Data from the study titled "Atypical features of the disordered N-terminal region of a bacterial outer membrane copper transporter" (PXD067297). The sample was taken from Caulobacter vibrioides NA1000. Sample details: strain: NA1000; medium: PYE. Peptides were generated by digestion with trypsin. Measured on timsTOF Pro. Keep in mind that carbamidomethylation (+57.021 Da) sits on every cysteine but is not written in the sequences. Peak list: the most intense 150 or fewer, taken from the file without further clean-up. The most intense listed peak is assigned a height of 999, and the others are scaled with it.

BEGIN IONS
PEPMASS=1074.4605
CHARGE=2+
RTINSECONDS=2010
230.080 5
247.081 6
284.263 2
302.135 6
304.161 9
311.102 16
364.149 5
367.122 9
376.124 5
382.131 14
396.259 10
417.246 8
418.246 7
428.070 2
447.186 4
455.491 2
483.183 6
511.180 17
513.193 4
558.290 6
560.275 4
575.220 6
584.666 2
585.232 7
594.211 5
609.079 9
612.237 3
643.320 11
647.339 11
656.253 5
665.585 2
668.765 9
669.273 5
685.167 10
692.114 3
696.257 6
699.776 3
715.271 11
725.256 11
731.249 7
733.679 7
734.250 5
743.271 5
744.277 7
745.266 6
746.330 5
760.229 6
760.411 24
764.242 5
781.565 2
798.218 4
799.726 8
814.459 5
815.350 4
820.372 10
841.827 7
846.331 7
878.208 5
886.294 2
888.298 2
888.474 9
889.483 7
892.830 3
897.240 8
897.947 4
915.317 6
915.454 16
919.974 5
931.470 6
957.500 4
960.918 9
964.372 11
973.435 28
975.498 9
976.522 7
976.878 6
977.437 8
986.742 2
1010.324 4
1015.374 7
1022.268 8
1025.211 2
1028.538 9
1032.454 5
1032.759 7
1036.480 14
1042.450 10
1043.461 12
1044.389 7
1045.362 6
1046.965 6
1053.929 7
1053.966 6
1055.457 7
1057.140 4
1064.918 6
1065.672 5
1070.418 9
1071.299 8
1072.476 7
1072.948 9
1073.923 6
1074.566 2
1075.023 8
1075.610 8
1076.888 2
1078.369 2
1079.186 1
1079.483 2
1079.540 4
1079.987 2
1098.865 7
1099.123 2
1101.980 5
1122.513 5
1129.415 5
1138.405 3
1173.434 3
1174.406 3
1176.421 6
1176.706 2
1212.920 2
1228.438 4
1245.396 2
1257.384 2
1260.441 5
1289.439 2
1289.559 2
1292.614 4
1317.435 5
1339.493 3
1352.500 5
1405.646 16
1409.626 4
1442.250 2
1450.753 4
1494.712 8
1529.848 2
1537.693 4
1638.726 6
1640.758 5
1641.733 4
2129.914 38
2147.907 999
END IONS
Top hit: YM[+15.9949]AETMGDEESGAITEIER
Estimated confidence: 90%
Modifications: oxidation on M2; Chemical formula: C87H138N22O37S2; Monoisotopic mass: 2146.9035 Da; Cleavages seen: 9 of 18; Species: Caulobacter vibrioides; Measured neutral mass: 2146.906 Da
Peak identities: y6+ at 760.411 | b4+ at 511.180 | b2+ at 311.102 | a6+ at 715.271 | b6-H2O+ at 725.256 | p-CH4SO++ at 1042.450 | y2+ at 304.161 | y8+ at 888.474 | y9+ at 975.498 | y3+ at 417.246 | y8+ iso1 at 889.483 | b8+ at 915.317 | a4+ at 483.183 | b5-H2O+ at 594.211 | b6+ at 743.271 | b4-CH4SO+ at 447.186